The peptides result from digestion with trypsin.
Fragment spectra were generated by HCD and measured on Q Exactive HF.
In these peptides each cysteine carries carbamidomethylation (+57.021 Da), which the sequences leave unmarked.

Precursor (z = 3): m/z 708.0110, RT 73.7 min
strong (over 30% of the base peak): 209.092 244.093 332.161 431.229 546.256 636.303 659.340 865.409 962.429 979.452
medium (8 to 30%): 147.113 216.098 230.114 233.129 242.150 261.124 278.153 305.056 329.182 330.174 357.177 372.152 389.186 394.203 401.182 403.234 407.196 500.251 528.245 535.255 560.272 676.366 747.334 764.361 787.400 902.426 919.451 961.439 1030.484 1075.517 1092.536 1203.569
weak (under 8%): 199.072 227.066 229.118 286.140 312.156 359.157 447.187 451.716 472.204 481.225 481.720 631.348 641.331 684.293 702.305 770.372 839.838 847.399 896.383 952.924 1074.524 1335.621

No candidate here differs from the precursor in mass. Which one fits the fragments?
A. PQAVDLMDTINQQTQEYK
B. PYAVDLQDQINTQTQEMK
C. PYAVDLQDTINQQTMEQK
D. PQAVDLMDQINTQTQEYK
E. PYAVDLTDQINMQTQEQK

(B)

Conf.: 0.99
Annotated peaks: 147.113 -> y1, 216.098 -> int. NT, 229.118 -> int. DL, 230.114 -> int. TQ, 233.129 -> a2, 242.150 -> int. LQ, 244.093 -> int. QD, 261.124 -> b2, 278.153 -> y2, 286.140 -> int. AVD, 329.182 -> int. INT, 332.161 -> b3, 357.177 -> int. DLQ, 359.157 -> int. TQE, 372.152 -> int. QDQ, 389.186 -> y3-H2O, 403.234 -> a4, 407.196 -> y3, 431.229 -> b4, 472.204 -> int. DLQD, 481.225 -> y8-H2O(2+), 481.720 -> y8-NH3(2+), 528.245 -> b5-H2O, 535.255 -> y4, 546.256 -> b5, 631.348 -> a6, 636.303 -> y5, 641.331 -> b6-H2O, 659.340 -> b6, 747.334 -> y6-NH3, 764.361 -> y6, 770.372 -> b7-NH3, 787.400 -> b7, 847.399 -> y7-H2O, 865.409 -> y7, 902.426 -> b8, 961.439 -> y8-H2O, 962.429 -> y8-NH3, 979.452 -> y8, 1030.484 -> b9, 1074.524 -> y9-H2O, 1075.517 -> y9-NH3, 1092.536 -> y9, 1203.569 -> y10-NH3, 1335.621 -> y11